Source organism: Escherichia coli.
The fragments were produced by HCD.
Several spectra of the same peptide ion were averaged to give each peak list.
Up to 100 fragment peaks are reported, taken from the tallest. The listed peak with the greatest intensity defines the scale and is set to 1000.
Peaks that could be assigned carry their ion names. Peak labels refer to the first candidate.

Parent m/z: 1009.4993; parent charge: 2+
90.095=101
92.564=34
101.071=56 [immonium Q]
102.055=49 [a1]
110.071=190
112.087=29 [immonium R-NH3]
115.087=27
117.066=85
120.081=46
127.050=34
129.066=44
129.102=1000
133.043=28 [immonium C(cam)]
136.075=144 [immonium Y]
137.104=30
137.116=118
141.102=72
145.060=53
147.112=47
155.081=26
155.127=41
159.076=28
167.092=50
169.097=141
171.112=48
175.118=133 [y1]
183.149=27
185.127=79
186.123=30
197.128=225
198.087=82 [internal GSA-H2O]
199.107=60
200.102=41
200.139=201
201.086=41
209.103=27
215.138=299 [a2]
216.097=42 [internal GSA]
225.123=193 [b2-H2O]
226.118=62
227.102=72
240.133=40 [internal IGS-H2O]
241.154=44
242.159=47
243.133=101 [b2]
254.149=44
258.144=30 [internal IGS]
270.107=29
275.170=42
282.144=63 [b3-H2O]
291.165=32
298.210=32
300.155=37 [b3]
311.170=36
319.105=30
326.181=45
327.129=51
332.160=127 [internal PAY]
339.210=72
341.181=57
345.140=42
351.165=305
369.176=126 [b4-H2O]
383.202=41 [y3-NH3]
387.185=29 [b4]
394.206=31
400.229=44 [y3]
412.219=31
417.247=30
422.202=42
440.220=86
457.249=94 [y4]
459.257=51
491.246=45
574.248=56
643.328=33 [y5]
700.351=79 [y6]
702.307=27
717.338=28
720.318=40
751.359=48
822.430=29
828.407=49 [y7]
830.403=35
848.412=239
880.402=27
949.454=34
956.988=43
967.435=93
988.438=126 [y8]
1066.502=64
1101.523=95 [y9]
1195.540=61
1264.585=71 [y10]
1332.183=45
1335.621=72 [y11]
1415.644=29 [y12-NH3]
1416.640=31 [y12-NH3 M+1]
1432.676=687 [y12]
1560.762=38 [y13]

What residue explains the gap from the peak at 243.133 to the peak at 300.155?
The residue mass of glycine (G) is 57.021, which matches the gap of 57.022.

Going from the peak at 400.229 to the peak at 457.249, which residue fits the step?
For a gap of 57.020, the match is glycine (G), with residue mass 57.021.

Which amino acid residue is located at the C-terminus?
Arginine, R.

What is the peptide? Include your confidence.
EIGSAKPAYIC(cam)QGWGPQR
Certainty: 0.99

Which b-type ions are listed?
b2, b3 and b4.